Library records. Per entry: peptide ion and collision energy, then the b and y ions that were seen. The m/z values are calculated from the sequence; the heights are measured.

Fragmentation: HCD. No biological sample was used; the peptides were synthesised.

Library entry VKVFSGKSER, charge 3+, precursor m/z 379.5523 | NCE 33
[175.119,24] (y1) | [228.171,8] (b2) | [260.148,3] (y4++) | [288.659,7] (y5++) | [304.162,6] (y2) | [327.239,2] (b3) | [332.175,26] (y6++) | [391.194,41] (y3)
[405.709,40] (y7++) | [455.243,15] (y8++) | [519.289,28] (y4) | [576.310,35] (y5) | [663.342,100] (y6) | [810.410,71] (y7) | [909.479,18] (y8)

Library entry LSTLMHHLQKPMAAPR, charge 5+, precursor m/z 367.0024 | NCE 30
[136.589,2] (y2++) | [175.119,31] (y1) | [201.123,9] (b2) | [272.172,52] (y2) | [321.673,40] (y6++) | [343.209,15] (y3) | [383.550,10] (y10+++) | [385.721,8] (y7++)
[414.246,62] (y4) | [415.255,11] (b4) | [429.236,18] (y11+++) | [429.573,3] (b11+++) | [472.917,8] (y12+++) | [473.253,4] (b12+++) | [506.292,5] (y9++) | [510.611,10] (y13+++)
[545.286,36] (y5) | [546.296,11] (b5) | [574.821,31] (y10++) | [642.339,100] (y6) | [643.351,45] (y11++) | [643.856,11] (b11++) | [708.871,3] (y12++) | [709.376,4] (b12++)
[770.434,12] (y7) | [898.493,15] (y8) | [1011.577,7] (y9)

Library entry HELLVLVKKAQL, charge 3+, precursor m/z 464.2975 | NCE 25
[132.102,14] (y1) | [267.109,14] (b2) | [343.732,14] (y6++) | [400.274,29] (y7++) | [459.293,29] (y4) | [493.277,57] (b4) | [562.892,29] (y10++) | [587.388,57] (y5)
[592.345,100] (b5) | [627.413,43] (y11++) | [686.456,43] (y6) | [705.429,43] (b6) | [799.540,29] (y7)

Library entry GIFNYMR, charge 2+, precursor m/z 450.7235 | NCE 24
[171.113,24] (b2) | [175.119,10] (y1) | [306.159,8] (y2) | [318.181,5] (b3) | [365.671,19] (y5++) | [422.213,1] (y6++) | [432.224,2] (b4) | [469.223,28] (y3)
[583.266,54] (y4) | [730.334,100] (y5)